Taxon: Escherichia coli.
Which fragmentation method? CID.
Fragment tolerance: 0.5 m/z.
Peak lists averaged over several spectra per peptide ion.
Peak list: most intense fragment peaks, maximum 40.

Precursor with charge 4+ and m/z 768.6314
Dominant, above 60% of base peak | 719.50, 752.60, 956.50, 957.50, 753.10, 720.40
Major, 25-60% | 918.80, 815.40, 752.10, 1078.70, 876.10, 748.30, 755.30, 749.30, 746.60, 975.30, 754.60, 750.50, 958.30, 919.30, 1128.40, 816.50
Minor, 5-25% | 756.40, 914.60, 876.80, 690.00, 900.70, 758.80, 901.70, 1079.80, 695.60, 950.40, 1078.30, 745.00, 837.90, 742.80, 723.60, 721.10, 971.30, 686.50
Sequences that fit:
  IHGVNYSISSACATSAHCIGNAVEQIQLGK [90%]
PTMs: none | Chemical formula: C130H211N39O43S2 | Monoisotopic mass: 3070.4964 Da | Backbone bonds with an ion: 6 of 29 | Stretches of unproven order: I1-S9, S10-S15, A16-A22, Q25-Q27, L28-K30
Assignments:
686.50 → y6
746.60 → b15++
815.40 → y7
816.50 → y7 isotope
914.60 → y8
919.30 → b27+++
971.30 → b9